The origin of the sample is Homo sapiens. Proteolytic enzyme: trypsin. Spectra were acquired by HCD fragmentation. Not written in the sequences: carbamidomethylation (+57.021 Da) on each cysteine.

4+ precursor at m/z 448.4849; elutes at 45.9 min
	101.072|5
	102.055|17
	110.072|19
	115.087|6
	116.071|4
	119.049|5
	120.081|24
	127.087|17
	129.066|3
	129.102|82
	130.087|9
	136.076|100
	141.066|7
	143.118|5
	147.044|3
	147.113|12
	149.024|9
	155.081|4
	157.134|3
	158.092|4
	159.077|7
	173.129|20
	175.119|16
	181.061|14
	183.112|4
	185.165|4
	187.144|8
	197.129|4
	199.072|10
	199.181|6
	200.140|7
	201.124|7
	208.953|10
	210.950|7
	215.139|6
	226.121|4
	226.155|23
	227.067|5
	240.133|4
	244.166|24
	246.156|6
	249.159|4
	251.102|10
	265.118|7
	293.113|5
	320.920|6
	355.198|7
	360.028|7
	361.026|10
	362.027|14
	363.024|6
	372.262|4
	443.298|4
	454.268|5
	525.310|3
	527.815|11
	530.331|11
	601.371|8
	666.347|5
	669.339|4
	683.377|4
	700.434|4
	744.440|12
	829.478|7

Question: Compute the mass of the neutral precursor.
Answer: From (m/z − 1.00728) × 4 we get 1789.910 Da.

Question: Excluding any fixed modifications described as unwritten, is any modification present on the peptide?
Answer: None to report.

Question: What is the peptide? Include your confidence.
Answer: EDYESLPKEVASAKPK 99%

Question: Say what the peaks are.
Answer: immonium Y at 136.076, y1-H2O at 129.102, y2 at 244.166, y2-H2O at 226.155, a1 at 102.055, y1 at 147.113, y10(2+) at 527.815, y5 at 530.331, y1-NH3 at 130.087, y6 at 601.371, int. PKE at 355.198, y8 at 829.478, y6(3+) at 201.124, b2-H2O at 227.067, int. PKEV at 454.268, y4 at 443.298, y7 at 700.434, y3 at 372.262

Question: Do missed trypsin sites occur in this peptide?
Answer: No cut occurred after K8, so the count is 1.

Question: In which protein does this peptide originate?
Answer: Deoxynucleoside triphosphate triphosphohydrolase SAMHD1 (SAMHD1, Q9Y3Z3), residues 471 to 486.

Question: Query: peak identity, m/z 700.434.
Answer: Identity of m/z 700.434: y7 - the last 7 residues (VASAKPK), charge 1+.

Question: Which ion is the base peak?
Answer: What appears at m/z 136.076 is immonium Y, namely the immonium ion of tyrosine.